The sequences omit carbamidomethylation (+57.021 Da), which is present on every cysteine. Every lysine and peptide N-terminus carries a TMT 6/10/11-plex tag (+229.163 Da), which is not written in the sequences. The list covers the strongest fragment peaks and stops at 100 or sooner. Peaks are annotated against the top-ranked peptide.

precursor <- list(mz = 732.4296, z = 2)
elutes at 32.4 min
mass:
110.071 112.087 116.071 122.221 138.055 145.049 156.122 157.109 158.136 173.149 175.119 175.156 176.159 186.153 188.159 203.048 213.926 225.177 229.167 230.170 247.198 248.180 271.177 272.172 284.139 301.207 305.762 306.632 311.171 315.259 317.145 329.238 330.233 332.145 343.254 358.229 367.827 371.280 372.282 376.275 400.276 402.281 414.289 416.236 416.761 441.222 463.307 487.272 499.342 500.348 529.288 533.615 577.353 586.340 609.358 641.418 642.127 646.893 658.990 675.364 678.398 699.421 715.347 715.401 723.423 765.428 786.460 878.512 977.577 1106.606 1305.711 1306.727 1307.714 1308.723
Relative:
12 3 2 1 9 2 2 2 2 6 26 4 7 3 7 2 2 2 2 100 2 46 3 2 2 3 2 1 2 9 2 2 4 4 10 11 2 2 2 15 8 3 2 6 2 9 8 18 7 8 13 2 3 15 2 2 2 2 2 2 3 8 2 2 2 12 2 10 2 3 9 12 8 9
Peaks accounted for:
376.275: y1 +K
463.307: y2 +S
577.353: y3 +N
678.398: y4 +T
765.428: y5 +S
878.512: y6 +I
977.577: y7 +V
358.229: b1 +Q
487.272: b2 +E
586.340: b3 +V
699.421: b4 +I
786.460: b5 +S
330.233: a1
723.423: parent-H2O^2
230.170: intact tag
Peptide matches: {"QEVISTNSK": "99%"}
Chemical formula: C57[13C]8H112N14[15N]2O21; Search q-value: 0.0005; Precursor neutral mass: 1462.845 Da

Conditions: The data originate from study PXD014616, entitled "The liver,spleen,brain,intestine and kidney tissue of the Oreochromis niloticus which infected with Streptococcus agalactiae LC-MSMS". Origin (species): Oreochromis niloticus niloticus. Sample conditions: fraction: 10. Digestion enzyme: trypsin. Instrument: Q Exactive, HCD.